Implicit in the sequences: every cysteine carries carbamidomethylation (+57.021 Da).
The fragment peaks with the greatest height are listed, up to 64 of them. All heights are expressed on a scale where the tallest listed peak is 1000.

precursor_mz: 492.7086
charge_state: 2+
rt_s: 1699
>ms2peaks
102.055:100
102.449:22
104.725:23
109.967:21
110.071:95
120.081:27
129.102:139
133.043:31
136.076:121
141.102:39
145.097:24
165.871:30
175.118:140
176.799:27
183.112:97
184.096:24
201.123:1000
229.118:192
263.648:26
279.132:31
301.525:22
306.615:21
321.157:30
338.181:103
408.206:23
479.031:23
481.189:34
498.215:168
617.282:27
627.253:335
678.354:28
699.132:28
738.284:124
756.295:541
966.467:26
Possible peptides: {"DLEECYR": 0.99}
PTMs: only the fixed ones
Elemental formula: C40H61N11O16S
Error: +0.8 ppm
Protein: YerC/YecD family TrpR-related protein (BKP66_17835, A0A9Q5JPR5)
Position in protein: 23-29
Organism: Bacillus amyloliquefaciens
Measured neutral mass: 983.403 Da
Order not shown by the fragments: D1-L2
Assignments: 102.055 [immonium E]; 133.043 [immonium C(cam)]; 136.076 [immonium Y]; 175.118 [y1]; 201.123 [a2]; 229.118 [b2]; 321.157 [y2-NH3]; 338.181 [y2]; 481.189 [y3-NH3]; 498.215 [y3]; 627.253 [y4]; 738.284 [y5-H2O]; 756.295 [y5]

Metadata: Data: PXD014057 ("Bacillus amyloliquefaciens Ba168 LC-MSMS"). Source species: Bacillus amyloliquefaciens. Conditions of this sample: strain: Ba168 (CGMCC 6462); material: culture supernatant proteins; medium: inorganic nitrogen medium (glucose, ammonium sulfate); time: 72 h; extract: ammonium sulfate precipitate, tryptic digest. The digest was prepared with trypsin. The data come from Q Exactive.